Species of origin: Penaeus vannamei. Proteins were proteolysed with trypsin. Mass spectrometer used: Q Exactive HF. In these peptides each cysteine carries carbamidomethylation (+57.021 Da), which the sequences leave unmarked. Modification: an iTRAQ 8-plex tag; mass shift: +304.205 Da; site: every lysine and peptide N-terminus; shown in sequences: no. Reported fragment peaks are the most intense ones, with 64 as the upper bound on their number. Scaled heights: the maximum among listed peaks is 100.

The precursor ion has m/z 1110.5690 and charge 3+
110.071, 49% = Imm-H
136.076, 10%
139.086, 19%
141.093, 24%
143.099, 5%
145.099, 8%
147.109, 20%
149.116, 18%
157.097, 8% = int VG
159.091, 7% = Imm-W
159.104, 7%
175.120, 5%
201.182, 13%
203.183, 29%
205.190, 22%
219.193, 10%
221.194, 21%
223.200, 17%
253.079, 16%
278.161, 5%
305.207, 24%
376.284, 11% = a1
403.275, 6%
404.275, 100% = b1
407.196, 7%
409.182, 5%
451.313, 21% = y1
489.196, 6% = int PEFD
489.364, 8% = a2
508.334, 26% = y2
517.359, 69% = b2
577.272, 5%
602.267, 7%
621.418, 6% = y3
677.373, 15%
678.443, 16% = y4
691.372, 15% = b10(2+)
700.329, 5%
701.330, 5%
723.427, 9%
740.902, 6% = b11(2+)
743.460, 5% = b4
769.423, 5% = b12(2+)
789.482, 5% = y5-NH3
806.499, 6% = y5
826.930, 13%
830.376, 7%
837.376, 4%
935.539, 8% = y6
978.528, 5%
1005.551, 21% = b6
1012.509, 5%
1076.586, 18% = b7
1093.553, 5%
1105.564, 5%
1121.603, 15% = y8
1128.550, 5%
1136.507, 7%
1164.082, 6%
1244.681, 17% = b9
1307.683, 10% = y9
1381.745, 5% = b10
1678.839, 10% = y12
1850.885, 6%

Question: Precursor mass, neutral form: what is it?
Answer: Using (m/z − 1.00728) × 3, the mass is 3328.685 Da.

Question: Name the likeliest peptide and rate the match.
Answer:
- VLPEFDAPAHVGNGWQWGEEQGLGK, firm

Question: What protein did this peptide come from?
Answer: Beta-hexosaminidase (C4P6W6), residues 300 to 324.

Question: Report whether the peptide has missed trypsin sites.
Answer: None.

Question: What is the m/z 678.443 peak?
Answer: Ion: y4. m/z: 678.443. Corresponds to the last 4 residues (GLGK), charge 1+.

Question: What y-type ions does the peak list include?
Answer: y1, y2, y3, y4, y5, y6, y8, y9 and y12.